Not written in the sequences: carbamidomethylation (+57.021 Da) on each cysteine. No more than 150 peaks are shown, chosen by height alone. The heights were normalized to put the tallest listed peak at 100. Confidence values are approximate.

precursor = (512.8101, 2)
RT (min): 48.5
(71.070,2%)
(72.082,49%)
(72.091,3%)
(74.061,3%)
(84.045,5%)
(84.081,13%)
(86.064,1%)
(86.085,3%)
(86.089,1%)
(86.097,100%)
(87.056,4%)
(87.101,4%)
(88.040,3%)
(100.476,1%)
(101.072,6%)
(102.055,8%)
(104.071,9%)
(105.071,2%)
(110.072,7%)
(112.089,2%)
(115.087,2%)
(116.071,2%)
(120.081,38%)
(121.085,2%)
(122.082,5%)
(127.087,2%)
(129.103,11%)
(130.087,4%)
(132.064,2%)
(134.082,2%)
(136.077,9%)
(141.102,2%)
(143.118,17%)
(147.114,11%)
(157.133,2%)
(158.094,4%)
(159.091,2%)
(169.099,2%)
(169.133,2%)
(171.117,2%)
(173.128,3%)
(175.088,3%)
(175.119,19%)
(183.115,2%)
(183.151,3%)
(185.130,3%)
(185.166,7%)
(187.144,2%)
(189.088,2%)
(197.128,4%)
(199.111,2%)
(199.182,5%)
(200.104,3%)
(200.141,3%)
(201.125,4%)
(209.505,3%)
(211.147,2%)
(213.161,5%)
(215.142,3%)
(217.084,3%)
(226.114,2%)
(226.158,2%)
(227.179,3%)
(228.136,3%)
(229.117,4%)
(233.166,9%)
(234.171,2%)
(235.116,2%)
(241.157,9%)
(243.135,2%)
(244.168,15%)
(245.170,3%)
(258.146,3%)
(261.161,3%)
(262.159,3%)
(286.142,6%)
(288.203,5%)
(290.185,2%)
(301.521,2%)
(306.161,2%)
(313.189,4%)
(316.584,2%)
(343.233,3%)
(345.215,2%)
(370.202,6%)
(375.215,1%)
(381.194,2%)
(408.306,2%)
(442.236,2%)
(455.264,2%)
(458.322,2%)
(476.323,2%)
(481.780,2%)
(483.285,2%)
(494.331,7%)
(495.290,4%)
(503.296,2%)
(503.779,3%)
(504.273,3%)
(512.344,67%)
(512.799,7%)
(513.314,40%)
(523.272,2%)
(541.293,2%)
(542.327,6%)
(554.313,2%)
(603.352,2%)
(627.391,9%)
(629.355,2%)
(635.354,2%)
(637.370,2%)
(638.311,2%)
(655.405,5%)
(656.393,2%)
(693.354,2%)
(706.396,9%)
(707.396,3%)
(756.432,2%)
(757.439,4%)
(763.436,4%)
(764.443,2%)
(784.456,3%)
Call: (fo)-LVEIAQVPK - more likely than not
Precursor neutral mass: 1023.606 Da
Peak annotations:
147.114,y1
244.168,y2
343.233,y3
542.327,y5
655.405,y6
784.456,y7
241.157,b2
370.202,b3
483.285,b4
554.313,b5
129.103,y1-H2O
130.087,y1-NH3
763.436,b7-H2O
213.161,a2
313.189,int. IAQ
72.082,immonium V
84.045,immonium E-H2O
84.081,immonium K-NH3
86.097,immonium L/I
101.072,immonium Q
102.055,immonium E
87.101,immonium L/I isotope
245.170,y2 isotope
764.443,b7-H2O isotope

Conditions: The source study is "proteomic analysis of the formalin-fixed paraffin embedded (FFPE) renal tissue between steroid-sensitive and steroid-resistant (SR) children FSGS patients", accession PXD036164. Sample: Homo sapiens. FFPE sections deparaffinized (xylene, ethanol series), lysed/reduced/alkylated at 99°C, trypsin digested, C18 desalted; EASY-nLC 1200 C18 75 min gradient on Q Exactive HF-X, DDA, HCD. Sample conditions: material: kidney biopsy, formalin-fixed paraffin-embedded; clinical group: focal segmental glomerulosclerosis (children). Protease used: trypsin. Fragmented by HCD.